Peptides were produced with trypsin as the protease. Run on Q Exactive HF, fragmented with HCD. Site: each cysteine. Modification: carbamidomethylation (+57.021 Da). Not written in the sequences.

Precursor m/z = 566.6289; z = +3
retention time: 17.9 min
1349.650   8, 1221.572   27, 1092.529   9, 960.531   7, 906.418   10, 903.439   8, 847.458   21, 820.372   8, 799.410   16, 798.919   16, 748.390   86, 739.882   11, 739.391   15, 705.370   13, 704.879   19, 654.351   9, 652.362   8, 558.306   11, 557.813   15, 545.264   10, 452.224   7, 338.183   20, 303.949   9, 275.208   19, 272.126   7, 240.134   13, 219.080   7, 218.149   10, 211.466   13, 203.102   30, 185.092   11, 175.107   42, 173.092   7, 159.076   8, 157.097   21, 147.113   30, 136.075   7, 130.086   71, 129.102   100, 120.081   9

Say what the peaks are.
147.113 = y1 +K; 275.208 = y2 +K; 652.362 = y5 +TFE; 654.351 = y10 2+; 704.879 = y11 2+ +T; 748.390 = y12 2+ +S; 798.919 = y13 2+ +T; 203.102 = b2 +TT; 129.102 = y1-H2O; 130.086 = y1-NH3; 739.391 = y12-H2O 2+; 739.882 = y12-NH3 2+; 185.092 = b2-H2O; 272.126 = b3-H2O; 175.107 = a2; 120.081 = F immonium

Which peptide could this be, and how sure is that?
TTSTLQREETFEKK
Match confidence: 99%